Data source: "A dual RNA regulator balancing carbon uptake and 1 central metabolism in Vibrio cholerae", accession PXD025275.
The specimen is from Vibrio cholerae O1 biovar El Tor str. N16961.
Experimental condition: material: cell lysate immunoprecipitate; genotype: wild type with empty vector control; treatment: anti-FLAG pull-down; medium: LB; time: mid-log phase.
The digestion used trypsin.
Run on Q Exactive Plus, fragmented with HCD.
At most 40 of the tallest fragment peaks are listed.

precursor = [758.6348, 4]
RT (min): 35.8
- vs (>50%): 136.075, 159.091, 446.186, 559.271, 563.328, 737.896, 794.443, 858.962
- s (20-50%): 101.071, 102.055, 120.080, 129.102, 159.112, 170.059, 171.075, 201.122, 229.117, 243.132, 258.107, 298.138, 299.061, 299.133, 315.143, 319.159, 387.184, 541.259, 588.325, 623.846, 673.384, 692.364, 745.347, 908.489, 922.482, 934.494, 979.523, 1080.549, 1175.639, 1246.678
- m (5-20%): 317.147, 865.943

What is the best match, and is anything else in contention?
STQEIWQDNNVELEVAGLANKEPYRK - firm, 99%

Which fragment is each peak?
101.071: Imm-Q
102.055: Imm-E
129.102: y1-H2O
136.075: Imm-Y
159.091: Imm-W
171.075: b2-H2O
201.122: internal-VE-CO
229.117: internal-VE
243.132: internal-EI
258.107: internal-QE
299.133: b3-H2O
315.143: internal-WQ
317.147: b3
446.186: b4
541.259: b5-H2O
559.271: b5
563.328: y4
588.325: y10++
623.846: y11++
673.384: y12++
692.364: y5
737.896: y13++
745.347: b6
794.443: y14++
858.962: y15++
908.489: y16++
934.494: y7
1175.639: y10
1246.678: y11

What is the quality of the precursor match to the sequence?
Computed m/z 758.6334, giving +1.8 ppm error.

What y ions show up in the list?
y4, y5, y7, y10, y11, y12, y13, y14, y15 and y16.